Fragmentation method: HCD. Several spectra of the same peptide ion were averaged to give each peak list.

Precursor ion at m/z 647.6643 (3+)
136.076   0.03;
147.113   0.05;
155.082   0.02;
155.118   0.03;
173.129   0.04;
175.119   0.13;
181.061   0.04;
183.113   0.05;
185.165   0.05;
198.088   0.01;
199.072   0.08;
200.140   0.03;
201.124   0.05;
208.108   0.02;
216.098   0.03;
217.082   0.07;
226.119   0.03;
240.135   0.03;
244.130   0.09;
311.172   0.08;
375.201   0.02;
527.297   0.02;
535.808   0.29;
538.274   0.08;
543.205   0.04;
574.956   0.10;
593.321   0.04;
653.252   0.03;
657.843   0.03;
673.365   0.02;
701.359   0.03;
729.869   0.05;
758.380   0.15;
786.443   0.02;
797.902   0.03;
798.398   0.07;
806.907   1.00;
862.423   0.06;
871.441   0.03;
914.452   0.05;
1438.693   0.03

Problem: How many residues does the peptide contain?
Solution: 18 residues.

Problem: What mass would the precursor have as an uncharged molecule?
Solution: 1939.971 Da, which is the difference m/z − 1.00728 multiplied by 3.

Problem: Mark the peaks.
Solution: 175.119 (y_1+); 375.201 (y_3+); 673.365 (y_6+); 786.443 (y_7+); 535.808 (y_9++); 593.321 (y_10++); 657.843 (y_11++); 701.359 (y_12++); 729.869 (y_13++); 758.380 (y_14++); 806.907 (y_15++); 538.274 (y_15+++); 914.452 (y_17++); 201.124 (b_2+); 527.297 (y_9-NH3++); 797.902 (y_15-H2O++); 798.398 (y_15-NH3++); 862.423 (y_16-NH3++); 183.113 (b_2-H2O+); 311.172 (b_3-H2O+); 173.129 (a_2+); 155.082 (int PG); 198.088 (int SQ-H2O); 199.072 (int SE-H2O); 216.098 (int SQ); 217.082 (int SE); 226.119 (int QP); 543.205 (int PGGSED)

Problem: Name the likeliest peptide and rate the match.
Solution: LSQPGGSEDQRLNALAER, probability 99%